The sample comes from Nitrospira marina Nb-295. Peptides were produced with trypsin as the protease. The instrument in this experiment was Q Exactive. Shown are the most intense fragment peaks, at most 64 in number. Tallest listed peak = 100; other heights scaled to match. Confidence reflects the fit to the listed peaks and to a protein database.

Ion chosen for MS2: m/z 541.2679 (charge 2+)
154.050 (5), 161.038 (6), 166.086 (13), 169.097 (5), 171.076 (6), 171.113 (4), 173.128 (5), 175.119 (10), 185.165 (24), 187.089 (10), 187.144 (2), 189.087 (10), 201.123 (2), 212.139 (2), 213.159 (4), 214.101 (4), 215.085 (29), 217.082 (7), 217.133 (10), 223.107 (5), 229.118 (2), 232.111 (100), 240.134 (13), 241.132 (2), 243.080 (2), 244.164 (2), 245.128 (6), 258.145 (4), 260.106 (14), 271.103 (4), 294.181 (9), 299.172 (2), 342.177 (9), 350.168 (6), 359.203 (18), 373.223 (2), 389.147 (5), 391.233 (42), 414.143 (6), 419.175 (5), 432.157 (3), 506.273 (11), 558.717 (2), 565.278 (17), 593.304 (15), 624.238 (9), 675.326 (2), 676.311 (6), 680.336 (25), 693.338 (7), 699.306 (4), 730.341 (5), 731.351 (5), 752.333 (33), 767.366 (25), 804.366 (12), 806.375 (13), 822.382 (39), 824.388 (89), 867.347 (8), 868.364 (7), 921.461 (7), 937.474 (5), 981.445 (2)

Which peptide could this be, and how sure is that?
1) GSIGSSSFPSR | firm

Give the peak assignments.
175.119 -> y(1)+ | 240.134 -> b(3)-H2O+ | 258.145 -> b(3)+ | 342.177 -> y(3)-NH3+ | 359.203 -> y(3)+ | 506.273 -> y(4)+ | 593.304 -> y(5)+ | 680.336 -> y(6)+ | 767.366 -> y(7)+ | 806.375 -> y(8)-H2O+ | 824.388 -> y(8)+ | 937.474 -> y(9)+

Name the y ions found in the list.
y1, y3, y4, y5, y6, y7, y8 and y9.

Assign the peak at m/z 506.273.
m/z 506.273 is due to y(4)+, that is, the last 4 residues (FPSR), charge 1+.